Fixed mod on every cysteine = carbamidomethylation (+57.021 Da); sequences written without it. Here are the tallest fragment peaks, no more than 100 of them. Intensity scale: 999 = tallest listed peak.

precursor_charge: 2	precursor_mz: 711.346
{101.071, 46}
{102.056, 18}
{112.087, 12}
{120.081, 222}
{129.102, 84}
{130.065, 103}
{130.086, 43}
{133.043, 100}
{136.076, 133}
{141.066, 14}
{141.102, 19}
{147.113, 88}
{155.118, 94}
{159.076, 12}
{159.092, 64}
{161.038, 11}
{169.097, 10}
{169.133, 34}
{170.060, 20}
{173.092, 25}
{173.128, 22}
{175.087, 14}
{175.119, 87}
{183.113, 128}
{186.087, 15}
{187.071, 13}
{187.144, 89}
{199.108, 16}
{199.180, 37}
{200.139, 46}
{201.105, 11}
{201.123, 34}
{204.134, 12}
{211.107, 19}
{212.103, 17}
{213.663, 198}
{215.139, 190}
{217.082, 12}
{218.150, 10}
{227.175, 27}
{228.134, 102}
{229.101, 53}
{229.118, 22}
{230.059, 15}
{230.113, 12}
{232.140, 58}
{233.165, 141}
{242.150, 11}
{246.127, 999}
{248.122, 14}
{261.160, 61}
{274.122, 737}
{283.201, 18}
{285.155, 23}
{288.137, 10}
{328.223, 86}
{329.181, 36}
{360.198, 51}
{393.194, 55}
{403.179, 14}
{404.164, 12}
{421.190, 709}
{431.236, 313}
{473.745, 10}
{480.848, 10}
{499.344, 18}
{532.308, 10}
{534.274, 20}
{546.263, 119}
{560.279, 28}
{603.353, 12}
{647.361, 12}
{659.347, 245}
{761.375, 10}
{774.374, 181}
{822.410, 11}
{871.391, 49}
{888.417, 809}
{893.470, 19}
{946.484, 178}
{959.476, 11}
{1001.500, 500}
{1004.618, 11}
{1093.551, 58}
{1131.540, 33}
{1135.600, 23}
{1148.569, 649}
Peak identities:
175.119,y1
232.140,y2
360.198,y4
431.236,y5
546.263,y6
659.347,y7
774.374,y8
888.417,y9
1001.500,y10
1148.569,y11
274.122,b2
421.190,b3
534.274,b4
871.391,y9-NH3
1131.540,y11-NH3
403.179,b3-H2O
133.043,a1
246.127,a2
393.194,a3
159.076,int(DA-CO)
186.087,int(GAG)
187.071,int(DA)
200.139,int(IN-CO)
201.123,int(DL-CO)
228.134,int(IN)
229.118,int(DL)
233.165,int(LF-CO)
261.160,int(LF)
112.087,imm. R-NH3
120.081,imm. F
Best hit: CLFINDLDAGAGR - confident, 99%
Formula: C60H96N18O20S
Theoretical neutral mass: 1420.6769 Da
Measured neutral mass: 1420.677 Da
Termini: one end was not made by the enzyme
Order taken from the database: C1-L2, G10-A11

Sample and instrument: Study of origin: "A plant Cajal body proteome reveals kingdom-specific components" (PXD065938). Sample species: Nicotiana benthamiana. The sample: material: leaf; extract: streptavidin-enriched biotinylated proteins; treatment: biotin labelling; method: Q Exactive HF, top7; pooled peak list. Enzyme: trypsin. Processing: isotope clusters collapsed and converted to charge 1; other peaks left as measured.